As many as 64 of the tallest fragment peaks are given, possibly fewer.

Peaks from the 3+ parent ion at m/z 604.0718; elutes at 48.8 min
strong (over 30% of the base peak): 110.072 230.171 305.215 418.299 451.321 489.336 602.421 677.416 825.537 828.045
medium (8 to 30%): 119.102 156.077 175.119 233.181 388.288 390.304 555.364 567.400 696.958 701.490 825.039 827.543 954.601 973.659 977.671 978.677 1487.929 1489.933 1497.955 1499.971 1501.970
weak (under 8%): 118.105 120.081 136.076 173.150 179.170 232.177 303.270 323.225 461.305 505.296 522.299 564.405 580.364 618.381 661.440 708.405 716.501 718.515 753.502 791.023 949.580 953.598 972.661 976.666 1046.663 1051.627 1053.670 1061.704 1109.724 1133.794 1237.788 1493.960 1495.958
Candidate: [+304.2071]-LALVK[+304.2071]PEK[+304.2071] [near certain, 99%]
Precursor mass error: +1.5 ppm | Cleavages seen: 7 of 7 | Species: Homo sapiens | Observed mass: 1809.194 Da | Cleavage: one end was not made by the enzyme | Order taken from the database: none
Interpreted peaks: cleaved tag = 305.215, a1 = 390.304, b1 = 418.299, y1 = 451.321, b2 = 489.336, y4^2 = 555.364, b5^2 = 567.400, y2 = 580.364, b3 = 602.421, y6^2 = 661.440, y3 = 677.416, y7^2 = 696.958, b4 = 701.490, int. ALVK[+304.2071] = 716.501, y4 = 1109.724, b5 = 1133.794

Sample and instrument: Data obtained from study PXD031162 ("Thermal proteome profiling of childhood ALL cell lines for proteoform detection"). Sampled organism(s): Homo sapiens. Protein digestion was performed with trypsin. Instrument: Q Exactive HF; fragmentation: HCD.